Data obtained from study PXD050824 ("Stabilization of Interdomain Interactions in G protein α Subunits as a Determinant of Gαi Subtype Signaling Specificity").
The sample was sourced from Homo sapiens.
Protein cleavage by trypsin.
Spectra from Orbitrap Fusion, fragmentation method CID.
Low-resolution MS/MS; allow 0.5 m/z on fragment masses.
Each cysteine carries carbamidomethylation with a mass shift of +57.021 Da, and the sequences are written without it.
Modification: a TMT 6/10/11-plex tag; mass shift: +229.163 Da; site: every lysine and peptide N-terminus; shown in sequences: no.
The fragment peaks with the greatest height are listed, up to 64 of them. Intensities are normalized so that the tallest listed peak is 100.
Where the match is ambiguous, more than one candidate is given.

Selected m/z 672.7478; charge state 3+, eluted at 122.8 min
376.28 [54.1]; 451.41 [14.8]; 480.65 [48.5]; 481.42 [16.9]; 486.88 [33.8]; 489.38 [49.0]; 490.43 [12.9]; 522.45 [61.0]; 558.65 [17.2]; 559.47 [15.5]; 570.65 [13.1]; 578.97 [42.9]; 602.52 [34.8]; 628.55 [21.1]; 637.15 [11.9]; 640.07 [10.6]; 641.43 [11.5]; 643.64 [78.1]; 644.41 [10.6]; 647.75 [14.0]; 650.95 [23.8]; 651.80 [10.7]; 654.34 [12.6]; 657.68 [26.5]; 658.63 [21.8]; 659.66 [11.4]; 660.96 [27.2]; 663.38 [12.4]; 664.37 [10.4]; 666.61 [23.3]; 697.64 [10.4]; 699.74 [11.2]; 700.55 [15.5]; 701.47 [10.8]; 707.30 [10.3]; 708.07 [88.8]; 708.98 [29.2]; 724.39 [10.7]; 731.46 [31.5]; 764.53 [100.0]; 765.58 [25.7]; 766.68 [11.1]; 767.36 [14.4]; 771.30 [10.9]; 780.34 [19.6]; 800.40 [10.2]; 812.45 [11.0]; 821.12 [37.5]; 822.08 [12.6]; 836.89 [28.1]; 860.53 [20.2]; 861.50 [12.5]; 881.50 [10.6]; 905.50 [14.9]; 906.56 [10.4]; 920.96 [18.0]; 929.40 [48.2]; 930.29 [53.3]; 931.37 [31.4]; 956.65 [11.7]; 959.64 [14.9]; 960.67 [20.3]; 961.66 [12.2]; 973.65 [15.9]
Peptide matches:
1. KENAAALEELLK, 99%
PTMs: only the fixed ones | Formula: C82[13C]12H161N18[15N]3O26 | Calculated monoisotopic mass: 2015.2235 Da | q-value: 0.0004 | Protein match: Tumor necrosis factor receptor superfamily member 19L (RELT, Q969Z4) | Precursor neutral mass: 2015.222 Da
Ions assigned: 764.53 [b10²⁺], 708.07 [b9²⁺], 643.64 [b8²⁺], 522.45 [b6²⁺], 376.28 [y1], 489.38 [y2], 578.97 [b7²⁺], 821.12 [b11²⁺], 602.52 [y3], 486.88 [b5²⁺], 731.46 [y4], 650.95 [y10²⁺], 860.53 [y5], 558.65 [y8²⁺], 973.65 [y6], 451.41 [b4²⁺], 490.43 [y2+i], 861.50 [y5+i]